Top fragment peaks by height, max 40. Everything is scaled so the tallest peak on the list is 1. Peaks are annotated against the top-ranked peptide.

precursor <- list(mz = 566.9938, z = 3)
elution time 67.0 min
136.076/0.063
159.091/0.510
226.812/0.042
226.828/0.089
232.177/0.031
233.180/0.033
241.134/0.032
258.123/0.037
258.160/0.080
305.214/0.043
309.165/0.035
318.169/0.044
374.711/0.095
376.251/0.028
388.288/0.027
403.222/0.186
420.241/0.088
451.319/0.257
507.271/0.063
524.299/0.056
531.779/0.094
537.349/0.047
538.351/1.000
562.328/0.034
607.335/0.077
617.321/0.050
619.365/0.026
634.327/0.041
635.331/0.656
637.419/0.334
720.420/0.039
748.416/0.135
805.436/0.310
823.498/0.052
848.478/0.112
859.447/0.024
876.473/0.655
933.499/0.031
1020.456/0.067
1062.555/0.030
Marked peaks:
  451.319 y1 +K[+304.2071]
  538.351 y2 +S
  637.419 y3 +V
  823.498 y4 +W
  420.241 b1 +[+304.2071]-D
  507.271 b2 +S
  635.331 b3 +Q
  748.416 b4 +I
  805.436 b5 +G
  876.473 b6 +A
  1062.555 b7 +W
  617.321 b3-H2O
  859.447 b6-NH3
  607.335 a3
  720.420 a4
  848.478 a6
  258.123 internal AW
  159.091 immonium W
  305.214 intact tag
Top hit: [+304.2071]-DSQIGAWVSK[+304.2071] 99%
Modifications: a TMTpro tag on the N-terminus and a TMTpro tag on K10; Matched intensity: 79%; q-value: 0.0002; Observed mass: 1697.960 Da; Residues the ladder does not order: none

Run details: Peptides were generated by digestion with trypsin. Mass spectrometer used: Orbitrap Fusion Lumos.